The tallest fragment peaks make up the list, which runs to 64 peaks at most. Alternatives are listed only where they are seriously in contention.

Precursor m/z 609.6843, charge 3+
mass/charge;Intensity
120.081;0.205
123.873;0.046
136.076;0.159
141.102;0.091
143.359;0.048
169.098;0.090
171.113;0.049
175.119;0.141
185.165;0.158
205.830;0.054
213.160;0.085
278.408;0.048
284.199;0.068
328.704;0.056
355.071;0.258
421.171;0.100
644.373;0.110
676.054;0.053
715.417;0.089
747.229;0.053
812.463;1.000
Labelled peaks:
- 175.119: y1 +R
- 644.373: y5
- 715.417: y6 +A
- 812.463: y7 +P
- 213.160: b2 +VL
- 284.199: b3 +A
- 185.165: a2
- 141.102: int PA-CO
- 169.098: int PA
- 171.113: int AV
- 421.171: int YEQ
- 136.076: imm(Y)
Possible sequences:
- VLAVYEQLVPALDQLR | very likely
Formula: C84H139N21O24 | Precursor mass error: +0.5 ppm | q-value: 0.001 | Source protein: Fumarate hydratase class II (fumC, P07343) | Protein's organism: Bacillus subtilis | Observed mass: 1826.031 Da

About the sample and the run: Derived from Bacillus subtilis subsp. subtilis str. 168. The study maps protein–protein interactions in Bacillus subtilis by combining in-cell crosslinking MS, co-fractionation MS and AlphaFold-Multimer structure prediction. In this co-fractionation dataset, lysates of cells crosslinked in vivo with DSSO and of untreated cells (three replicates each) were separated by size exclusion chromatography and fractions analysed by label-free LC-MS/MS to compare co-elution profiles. Recorded for this sample: strain: 168. enzyme=trypsin. Data were collected on Q Exactive.